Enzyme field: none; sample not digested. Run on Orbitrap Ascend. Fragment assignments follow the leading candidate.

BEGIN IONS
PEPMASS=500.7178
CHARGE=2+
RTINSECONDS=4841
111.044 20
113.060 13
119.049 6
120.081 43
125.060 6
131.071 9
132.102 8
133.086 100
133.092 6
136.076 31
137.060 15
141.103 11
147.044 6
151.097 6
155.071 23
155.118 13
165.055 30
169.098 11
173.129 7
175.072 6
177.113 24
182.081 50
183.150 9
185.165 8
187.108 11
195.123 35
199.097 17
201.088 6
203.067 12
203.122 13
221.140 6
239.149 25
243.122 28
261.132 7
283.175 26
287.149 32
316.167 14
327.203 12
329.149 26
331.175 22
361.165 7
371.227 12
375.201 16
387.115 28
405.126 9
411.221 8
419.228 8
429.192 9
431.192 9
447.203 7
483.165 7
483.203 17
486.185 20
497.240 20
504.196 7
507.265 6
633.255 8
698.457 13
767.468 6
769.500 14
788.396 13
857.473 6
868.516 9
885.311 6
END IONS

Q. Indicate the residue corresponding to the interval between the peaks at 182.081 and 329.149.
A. The interval measures 147.068 and matches phenylalanine (F), residue mass 147.068.

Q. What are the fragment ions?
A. 182.08 is y1, 120.08 is immonium F, 136.08 is immonium Y, 387.12 is b4-H2O, 329.15 is y2, 497.24 is y4, 486.19 is b5-H2O, 316.17 is PAF internal, 203.07 is b2, 405.13 is b4, 504.20 is b5, 175.07 is a2

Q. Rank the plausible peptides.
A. DSDSVPAFY, 0.99

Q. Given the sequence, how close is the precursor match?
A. The theoretical value, m/z 500.7165, yields a relative error of +2.5 ppm.

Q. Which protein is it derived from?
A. Cyclin-dependent kinase inhibitor 1C (CDKN1C, P49918), residues 83 to 91.

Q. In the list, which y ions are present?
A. y1, y2 and y4.

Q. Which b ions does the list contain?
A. b2, b4 and b5.